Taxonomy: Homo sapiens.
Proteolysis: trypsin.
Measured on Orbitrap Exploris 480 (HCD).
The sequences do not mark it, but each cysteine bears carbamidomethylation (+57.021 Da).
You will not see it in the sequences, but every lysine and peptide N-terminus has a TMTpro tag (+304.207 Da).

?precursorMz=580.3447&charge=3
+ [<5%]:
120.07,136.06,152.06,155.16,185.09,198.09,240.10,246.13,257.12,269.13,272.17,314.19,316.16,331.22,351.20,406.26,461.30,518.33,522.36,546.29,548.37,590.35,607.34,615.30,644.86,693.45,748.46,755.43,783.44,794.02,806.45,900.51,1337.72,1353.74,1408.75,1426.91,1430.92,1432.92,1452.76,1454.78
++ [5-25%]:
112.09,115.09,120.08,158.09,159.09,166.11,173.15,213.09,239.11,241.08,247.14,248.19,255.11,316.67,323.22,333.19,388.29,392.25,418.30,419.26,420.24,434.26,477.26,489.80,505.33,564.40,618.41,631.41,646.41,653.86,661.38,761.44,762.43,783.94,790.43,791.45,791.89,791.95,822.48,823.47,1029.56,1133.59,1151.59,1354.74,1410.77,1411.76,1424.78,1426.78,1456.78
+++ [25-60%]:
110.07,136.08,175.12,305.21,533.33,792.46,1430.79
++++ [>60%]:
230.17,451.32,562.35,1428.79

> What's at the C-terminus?
Lysine, written K.

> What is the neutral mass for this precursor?
1738.012 Da = 3 × (m/z − 1.00728).

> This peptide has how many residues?
Number of residues: 9.

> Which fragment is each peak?
y1 +K 451.32, y3 +LE 693.45, y5 2+ +RE 489.80, b1 +E 434.26, b2 +V 533.33, b3 +I 646.41, b4 +D 761.44, b8 2+ 644.86, y2-H2O 562.35, b5-NH3 900.51, b6-NH3 1029.56, a1 406.26, a2 505.33, a3 618.41, Imm-R-NH3 112.09, cleaved tag 305.21

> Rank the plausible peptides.
EVIDRELEK
Confidence: firm, 98%